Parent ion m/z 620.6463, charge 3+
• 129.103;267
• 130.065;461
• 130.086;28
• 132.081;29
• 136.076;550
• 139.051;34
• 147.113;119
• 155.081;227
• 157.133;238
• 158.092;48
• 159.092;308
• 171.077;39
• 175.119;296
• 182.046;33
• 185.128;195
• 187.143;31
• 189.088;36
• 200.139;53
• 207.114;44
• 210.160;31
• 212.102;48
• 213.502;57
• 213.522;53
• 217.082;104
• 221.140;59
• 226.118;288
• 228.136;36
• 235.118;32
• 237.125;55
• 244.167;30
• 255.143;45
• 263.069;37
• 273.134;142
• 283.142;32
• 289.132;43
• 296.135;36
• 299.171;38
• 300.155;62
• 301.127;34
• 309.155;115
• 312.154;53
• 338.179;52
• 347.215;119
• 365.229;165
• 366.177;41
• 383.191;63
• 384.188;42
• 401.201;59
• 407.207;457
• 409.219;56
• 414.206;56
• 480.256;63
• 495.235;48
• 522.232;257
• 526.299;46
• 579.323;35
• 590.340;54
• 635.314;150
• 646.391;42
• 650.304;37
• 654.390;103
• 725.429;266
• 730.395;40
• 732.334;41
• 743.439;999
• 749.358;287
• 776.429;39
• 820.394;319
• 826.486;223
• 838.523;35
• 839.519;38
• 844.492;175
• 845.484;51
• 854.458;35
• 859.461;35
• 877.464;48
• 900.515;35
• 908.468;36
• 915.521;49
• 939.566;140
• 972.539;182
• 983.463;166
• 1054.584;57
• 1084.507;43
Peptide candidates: {"KVHPGAWTYANIDTMR": "99%"}
Modifications: none
Molecular formula: C83H126N24O23S
Calculated monoisotopic mass: 1858.9148 Da
Share of listed intensity explained: 40%
Bonds covered: 10 of 15
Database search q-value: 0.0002
From protein: Leucine--tRNA ligase (leuS, A0A1I7NSD5)
Location: 95-110
Observed mass: 1858.917 Da
Fragment ions: 136.08 -> immonium Y, 407.21 -> y3, 820.39 -> y7, 159.09 -> immonium W, 175.12 -> y1, 226.12 -> internal PGA, 749.36 -> y6, 522.23 -> y4, 983.46 -> y8, 365.23 -> b3, 635.31 -> y5, 347.22 -> b3-H2O, 309.16 -> y5-H2O(2+), 590.34 -> b6, 877.46 -> b8, 158.09 -> y1-NH3, 1084.51 -> y9, 289.13 -> y2-NH3, 732.33 -> y6-NH3, 366.18 -> y6-H2O(2+), 776.43 -> b7, 299.17 -> internal ANI, 859.46 -> b8-H2O, 210.16 -> b2-H2O
Probably mixed in: LADTIASHLAVK, 2+, precursor 619.86. Ions: 147.11 -> y1, 185.13 -> b2, 300.16 -> b3, 401.20 -> b4, 654.39 -> y6, 725.43 -> y7, 939.57 -> y9, 1054.58 -> y10

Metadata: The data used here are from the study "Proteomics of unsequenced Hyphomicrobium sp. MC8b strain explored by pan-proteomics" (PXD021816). The sample under study is from Hyphomicrobium sp. MC8b. Differential label-free shotgun proteomics of the unsequenced dichloromethane-degrading bacterium Hyphomicrobium sp. MC8b grown with dichloromethane or methanol as sole carbon source (five biological replicates each in the study), searched against a pan-proteome database of 13 Hyphomicrobium genomes. The aim was to identify proteins needed for dichloromethane degradation, notably the DcmA dehalogenase. Sample details: strain: MC8b; material: cells; medium: mineral minimal medium; time: exponential phase; genome: PRJEB40967. Digestion protease: trypsin. Measurements were performed with Q Exactive HF as the instrument.